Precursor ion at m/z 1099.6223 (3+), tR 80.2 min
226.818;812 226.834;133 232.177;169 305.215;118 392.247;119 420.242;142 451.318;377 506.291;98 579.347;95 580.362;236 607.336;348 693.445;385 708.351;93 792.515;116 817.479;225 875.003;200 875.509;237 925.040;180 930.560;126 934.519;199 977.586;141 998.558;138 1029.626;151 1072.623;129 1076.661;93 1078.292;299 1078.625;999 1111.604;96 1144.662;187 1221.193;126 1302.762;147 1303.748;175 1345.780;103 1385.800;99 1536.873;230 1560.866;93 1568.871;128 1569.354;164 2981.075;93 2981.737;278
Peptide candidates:
1) [TMTpro]-SNTPILVDGK[TMTpro]DVM[Oxidation]PEVNAVLEK[TMTpro]: 50%
2) [TMTpro]-SNTPIIVDGK[TMTpro]DVM[Oxidation]PEVNAVLEK[TMTpro]: 50%
The sequence fits with Ile and with Leu.
Annotation (top candidate):
ion	m/z
tag ion	305.215
b1	392.247
y1	451.318
b2	506.291
a3	579.347
y2	580.362
b3	607.336
y3	693.445
y4	792.515
b5	817.479
b11²⁺	875.003
b11²⁺+i	875.509
b6	930.560
y6	977.586
b7	1029.626
y7	1076.661
prec-CH4SO³⁺	1078.292
prec-CH4SO³⁺+i	1078.625
b8	1144.662
y9	1302.762
y19²⁺	1345.780
y10-CH4SO	1385.800

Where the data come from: Digestion protease: trypsin. Spectra from Orbitrap Fusion Lumos.